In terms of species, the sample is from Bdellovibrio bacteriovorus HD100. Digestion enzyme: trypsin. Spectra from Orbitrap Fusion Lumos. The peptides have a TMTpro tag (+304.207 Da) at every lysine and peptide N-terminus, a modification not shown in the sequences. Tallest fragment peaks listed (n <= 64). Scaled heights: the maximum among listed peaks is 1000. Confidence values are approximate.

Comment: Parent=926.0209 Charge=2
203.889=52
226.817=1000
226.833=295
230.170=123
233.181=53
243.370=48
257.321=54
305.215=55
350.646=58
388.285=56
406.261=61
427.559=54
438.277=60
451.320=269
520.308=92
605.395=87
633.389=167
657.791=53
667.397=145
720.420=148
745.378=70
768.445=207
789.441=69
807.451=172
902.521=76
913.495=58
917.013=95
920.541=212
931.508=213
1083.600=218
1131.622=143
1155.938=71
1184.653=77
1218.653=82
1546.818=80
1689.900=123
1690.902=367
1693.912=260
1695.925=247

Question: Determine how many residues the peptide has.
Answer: Number of residues: 11.

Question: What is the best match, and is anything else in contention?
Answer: TNLSSLYTSEK [99%]

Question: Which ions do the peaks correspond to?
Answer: 451.320: y1+, 667.397: y3+, 768.445: y4+, 931.508: y5+, 1131.622: y7+, 1218.653: y8+, 406.261: b1+, 520.308: b2+, 633.389: b3+, 720.420: b4+, 807.451: b5+, 920.541: b6+, 1083.600: b7+, 1184.653: b8+, 913.495: y5-H2O+, 789.441: b5-H2O+, 902.521: b6-H2O+, 605.395: a3+, 917.013: precursor-H2O++, 305.215: cleaved tag

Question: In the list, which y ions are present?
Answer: y1, y3, y4, y5, y7 and y8.

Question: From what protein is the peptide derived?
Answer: Fimbrial protein pilA (pilA, Q6MNG6), residues 49 to 59.

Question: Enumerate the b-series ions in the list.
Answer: b1, b2, b3, b4, b5, b6, b7 and b8.